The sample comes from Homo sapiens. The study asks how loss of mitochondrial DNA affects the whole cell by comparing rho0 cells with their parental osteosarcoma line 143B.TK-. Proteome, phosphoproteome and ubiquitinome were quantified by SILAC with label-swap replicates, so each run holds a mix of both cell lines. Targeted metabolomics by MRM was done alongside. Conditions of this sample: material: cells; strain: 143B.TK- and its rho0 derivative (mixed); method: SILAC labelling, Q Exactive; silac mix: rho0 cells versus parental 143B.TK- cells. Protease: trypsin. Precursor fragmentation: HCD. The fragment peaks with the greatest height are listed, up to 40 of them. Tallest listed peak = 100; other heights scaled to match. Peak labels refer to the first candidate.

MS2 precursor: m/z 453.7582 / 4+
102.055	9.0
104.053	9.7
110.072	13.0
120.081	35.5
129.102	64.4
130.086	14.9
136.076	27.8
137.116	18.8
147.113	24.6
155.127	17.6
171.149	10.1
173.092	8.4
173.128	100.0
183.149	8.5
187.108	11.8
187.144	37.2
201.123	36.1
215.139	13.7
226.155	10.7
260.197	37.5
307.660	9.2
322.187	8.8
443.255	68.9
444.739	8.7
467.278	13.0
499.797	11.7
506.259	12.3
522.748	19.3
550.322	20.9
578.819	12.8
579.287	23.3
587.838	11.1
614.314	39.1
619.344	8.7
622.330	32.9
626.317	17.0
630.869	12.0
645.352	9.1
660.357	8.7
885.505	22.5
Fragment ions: 147.113 y1 +K, 260.197 y2 +L, 660.357 y6, 885.505 y8 +PK, 443.255 y8²⁺, 499.797 y9²⁺ +L, 550.322 y10²⁺ +T, 614.314 b6, 307.660 b6²⁺, 129.102 y1-H2O, 130.086 y1-NH3, 626.317 internal PKVEGD, 102.055 immonium E
ID: VKGDVDVTLPKVEGDLK [probable, 85%]
Chemical formula: C80H138N20O27
Backbone bonds with an ion: 7 of 16
Protein: Neuroblast differentiation-associated protein AHNAK (AHNAK, Q09666)
Protein positions: 4735-4751